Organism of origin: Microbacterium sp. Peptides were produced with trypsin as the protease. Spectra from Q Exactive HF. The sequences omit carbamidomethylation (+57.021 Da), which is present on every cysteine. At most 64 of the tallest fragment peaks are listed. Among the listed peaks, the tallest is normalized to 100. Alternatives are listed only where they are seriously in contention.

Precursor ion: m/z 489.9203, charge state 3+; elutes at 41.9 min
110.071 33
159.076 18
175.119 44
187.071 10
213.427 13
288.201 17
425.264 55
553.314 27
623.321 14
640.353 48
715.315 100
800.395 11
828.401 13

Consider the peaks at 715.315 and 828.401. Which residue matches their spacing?
The match is leucine or isoleucine (L/I): gap 113.086, residue mass 113.084.

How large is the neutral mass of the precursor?
M = (m/z − 1.00728) × 3 = 1466.739 Da.

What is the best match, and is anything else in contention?
1) WRDEAGLSQHLR | 99%

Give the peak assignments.
- Imm-H, 110.071
- y1, 175.119
- y2, 288.201
- y3, 425.264
- y4, 553.314
- y5-NH3, 623.321
- y5, 640.353
- b6, 715.315
- b7, 828.401

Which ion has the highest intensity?
The peak at m/z 715.315 is the ion b6, which here means the first 6 residues (WRDEAG), charge 1+.